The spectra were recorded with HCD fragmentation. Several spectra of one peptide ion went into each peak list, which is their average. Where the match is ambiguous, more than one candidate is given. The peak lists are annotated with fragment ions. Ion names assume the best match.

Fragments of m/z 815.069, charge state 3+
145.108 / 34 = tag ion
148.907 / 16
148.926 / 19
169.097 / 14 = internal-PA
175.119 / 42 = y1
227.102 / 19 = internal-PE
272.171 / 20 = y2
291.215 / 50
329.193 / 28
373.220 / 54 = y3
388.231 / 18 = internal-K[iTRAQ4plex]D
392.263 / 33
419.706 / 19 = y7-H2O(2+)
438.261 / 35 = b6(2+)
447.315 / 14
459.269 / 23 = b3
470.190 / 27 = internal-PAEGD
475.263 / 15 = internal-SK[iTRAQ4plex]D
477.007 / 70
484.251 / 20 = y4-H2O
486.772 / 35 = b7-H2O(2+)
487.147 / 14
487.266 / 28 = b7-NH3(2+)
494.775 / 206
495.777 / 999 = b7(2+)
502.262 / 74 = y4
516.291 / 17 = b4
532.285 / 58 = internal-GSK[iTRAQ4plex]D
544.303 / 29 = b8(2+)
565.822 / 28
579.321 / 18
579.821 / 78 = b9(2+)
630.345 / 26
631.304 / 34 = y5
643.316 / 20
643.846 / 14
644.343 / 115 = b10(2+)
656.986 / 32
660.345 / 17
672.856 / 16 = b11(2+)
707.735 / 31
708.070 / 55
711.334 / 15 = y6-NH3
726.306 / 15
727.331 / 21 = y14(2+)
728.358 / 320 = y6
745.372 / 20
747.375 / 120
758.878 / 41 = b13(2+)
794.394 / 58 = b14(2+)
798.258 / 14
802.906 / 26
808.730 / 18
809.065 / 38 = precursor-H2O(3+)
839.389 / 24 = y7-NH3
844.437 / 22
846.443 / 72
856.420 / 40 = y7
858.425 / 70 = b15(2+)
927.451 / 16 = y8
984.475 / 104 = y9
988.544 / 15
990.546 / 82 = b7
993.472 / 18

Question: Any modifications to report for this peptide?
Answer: Yes. Modification list: an iTRAQ 4-plex tag on the N-terminus and an iTRAQ 4-plex tag on K6.

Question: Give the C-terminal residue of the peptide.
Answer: It is arginine (R).

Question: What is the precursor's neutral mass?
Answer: Neutral mass: 2442.185 Da; formula: (m/z − 1.00728) × 3.

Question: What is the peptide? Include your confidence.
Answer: [iTRAQ4plex]-VSQGSK[iTRAQ4plex]DPAEGDGAQPEETPR
Confidence: 0.99
Not ruled out: nothing close

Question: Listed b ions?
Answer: b3, b4, b6, b7, b8, b9, b10, b11, b13, b14 and b15.

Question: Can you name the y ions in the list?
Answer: y1, y2, y3, y4, y5, y6, y7, y8, y9 and y14.